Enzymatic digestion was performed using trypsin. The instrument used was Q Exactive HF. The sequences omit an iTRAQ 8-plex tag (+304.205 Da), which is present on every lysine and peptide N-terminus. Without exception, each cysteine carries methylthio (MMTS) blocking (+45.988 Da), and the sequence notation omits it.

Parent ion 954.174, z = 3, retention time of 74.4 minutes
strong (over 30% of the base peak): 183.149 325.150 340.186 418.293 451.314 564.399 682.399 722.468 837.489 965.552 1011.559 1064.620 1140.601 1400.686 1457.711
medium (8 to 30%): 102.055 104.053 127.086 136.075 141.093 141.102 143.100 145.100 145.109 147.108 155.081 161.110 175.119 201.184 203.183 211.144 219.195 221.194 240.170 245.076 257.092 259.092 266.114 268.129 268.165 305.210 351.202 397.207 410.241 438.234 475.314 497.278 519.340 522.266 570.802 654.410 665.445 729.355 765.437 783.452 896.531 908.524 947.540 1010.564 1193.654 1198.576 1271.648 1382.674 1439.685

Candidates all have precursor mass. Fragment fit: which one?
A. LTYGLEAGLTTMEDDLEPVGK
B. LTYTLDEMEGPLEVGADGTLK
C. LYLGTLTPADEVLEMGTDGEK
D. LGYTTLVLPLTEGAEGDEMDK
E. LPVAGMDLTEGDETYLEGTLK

Best fit: B
Matched b and y fragment ions: 4 for A, 19 for B, 3 for C, 4 for D and 5 for E.

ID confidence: very high
Fragment annotation: 451.31 = y1, 564.40 = y2, 665.45 = y3, 722.47 = y4, 837.49 = y5, 908.52 = y6, 965.55 = y7, 1064.62 = y8, 1193.65 = y9, 418.29 = b1, 519.34 = b2, 682.40 = b3, 783.45 = b4, 896.53 = b5, 1011.56 = b6, 1140.60 = b7, 1271.65 = b8, 1400.69 = b9, 1457.71 = b10, 410.24 = y5-H2O^2, 947.54 = y7-H2O, 765.44 = b4-H2O, 1382.67 = b9-H2O, 1439.69 = b10-H2O, 654.41 = a3, 127.09 = internal GP-CO, 155.08 = internal GP, 183.15 = internal PL-CO, 211.14 = internal PL, 245.08 = internal DE, 268.17 = internal GPL, 340.19 = internal PLE, 397.21 = internal EGPL, 102.06 = E immonium, 104.05 = M immonium, 136.08 = Y immonium, 305.21 = whole tag